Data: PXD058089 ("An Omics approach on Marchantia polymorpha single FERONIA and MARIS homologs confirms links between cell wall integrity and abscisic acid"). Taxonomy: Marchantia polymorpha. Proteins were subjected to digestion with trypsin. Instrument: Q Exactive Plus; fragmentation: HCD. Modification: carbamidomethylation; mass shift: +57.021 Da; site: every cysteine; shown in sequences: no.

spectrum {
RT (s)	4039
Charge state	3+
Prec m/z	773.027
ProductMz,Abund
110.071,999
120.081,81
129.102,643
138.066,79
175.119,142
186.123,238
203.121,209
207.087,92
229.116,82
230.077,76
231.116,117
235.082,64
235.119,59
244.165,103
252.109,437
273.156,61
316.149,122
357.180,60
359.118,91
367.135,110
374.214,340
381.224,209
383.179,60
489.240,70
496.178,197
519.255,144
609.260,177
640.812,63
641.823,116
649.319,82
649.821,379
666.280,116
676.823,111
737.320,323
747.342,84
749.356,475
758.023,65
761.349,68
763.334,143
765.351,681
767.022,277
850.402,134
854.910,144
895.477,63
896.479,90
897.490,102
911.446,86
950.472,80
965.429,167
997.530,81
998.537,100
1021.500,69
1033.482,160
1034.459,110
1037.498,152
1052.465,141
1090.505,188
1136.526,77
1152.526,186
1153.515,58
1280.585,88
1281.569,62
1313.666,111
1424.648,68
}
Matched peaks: imm H at 110.071, y6 at 765.351, b2 at 252.109, y3 at 374.214, b7 at 737.320, parent-H2O³⁺ at 767.022, int(GK) at 186.123, b4 at 496.178, y20²⁺ at 1090.505, y10 at 1152.526, b5 at 609.260, b9 at 965.429, y19²⁺ at 1033.482, y9 at 1037.498, y16²⁺ at 854.910, y9²⁺ at 519.255, y1 at 175.119, b10 at 1052.465, b8 at 850.402, int(LDS) at 316.149, b6 at 666.280, y12²⁺ at 676.823, b3 at 367.135, b10-H2O at 1034.459, int(NDE) at 359.118, y17²⁺ at 911.446, y6-H2O at 747.342, int(LD) at 229.116, y8 at 950.472, int(ND) at 230.077, y4 at 489.240, b2-NH3 at 235.082, int(SGK) at 273.156, y6²⁺ at 383.179
Best hit: HNDELGALDSIDSGKP(ox)YDQAR (confidence 75%); something unlisted (confidence 25%)
Precursor neutral mass: 2316.059 Da